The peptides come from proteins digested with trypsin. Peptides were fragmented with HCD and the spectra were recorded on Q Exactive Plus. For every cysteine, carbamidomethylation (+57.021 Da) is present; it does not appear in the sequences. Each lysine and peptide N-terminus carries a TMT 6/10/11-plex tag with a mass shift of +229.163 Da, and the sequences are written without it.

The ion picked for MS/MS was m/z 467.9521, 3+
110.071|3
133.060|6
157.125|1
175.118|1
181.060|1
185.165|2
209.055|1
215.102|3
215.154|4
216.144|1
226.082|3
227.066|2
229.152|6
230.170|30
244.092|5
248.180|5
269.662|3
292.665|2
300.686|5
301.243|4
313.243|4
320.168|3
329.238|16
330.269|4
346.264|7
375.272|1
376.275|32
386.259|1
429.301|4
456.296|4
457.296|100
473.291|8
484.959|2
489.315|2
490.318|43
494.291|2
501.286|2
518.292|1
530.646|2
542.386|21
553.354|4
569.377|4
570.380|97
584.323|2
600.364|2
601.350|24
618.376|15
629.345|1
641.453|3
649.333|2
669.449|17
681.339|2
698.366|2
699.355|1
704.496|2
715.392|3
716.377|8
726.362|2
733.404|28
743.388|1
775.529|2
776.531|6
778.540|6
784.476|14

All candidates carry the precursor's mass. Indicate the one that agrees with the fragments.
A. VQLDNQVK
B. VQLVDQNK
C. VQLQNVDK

Candidate B.

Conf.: almost certain
Explained peaks: {"int VD": 215.102, "whole tag": 230.170, "int DQ": 244.092, "a1": 301.243, "b1": 329.238, "y1": 376.275, "a2": 429.301, "b2": 457.296, "y2": 490.318, "a3": 542.386, "b3-NH3": 553.354, "b3": 570.380, "y3-H2O": 600.364, "y3-NH3": 601.350, "y3": 618.376, "a4": 641.453, "b4": 669.449, "y4-H2O": 715.392, "y4-NH3": 716.377, "y4": 733.404, "b5": 784.476}